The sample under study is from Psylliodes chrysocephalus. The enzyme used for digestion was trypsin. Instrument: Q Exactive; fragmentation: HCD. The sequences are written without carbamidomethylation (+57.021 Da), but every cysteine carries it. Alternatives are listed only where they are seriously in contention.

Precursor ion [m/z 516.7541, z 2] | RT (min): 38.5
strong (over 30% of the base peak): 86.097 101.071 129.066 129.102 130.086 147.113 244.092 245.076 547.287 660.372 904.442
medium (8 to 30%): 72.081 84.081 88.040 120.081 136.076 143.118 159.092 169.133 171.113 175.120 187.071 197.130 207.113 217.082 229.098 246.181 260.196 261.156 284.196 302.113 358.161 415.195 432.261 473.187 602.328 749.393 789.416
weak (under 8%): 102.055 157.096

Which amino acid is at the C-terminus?
That is lysine (K).

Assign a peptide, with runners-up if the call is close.
GADELDWVK
Posterior probability: 99%

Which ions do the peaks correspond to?
y1 147.113, y2 246.181, y3 432.261, y4 547.287, y5 660.372, y6 789.416, y7 904.442, b2 129.066, b3 244.092, y1-H2O 129.102, y1-NH3 130.086, a2 101.071, int. AD 187.071, int. DE-CO 217.082, int. DE 245.076, int. DW 302.113, int. DEL 358.161, int. LDW 415.195, int. DELD 473.187, immonium V 72.081, immonium K-NH3 84.081, immonium L/I 86.097, immonium D 88.040, immonium E 102.055, immonium W 159.092

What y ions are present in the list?
y1, y2, y3, y4, y5, y6 and y7.

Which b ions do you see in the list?
b2 and b3.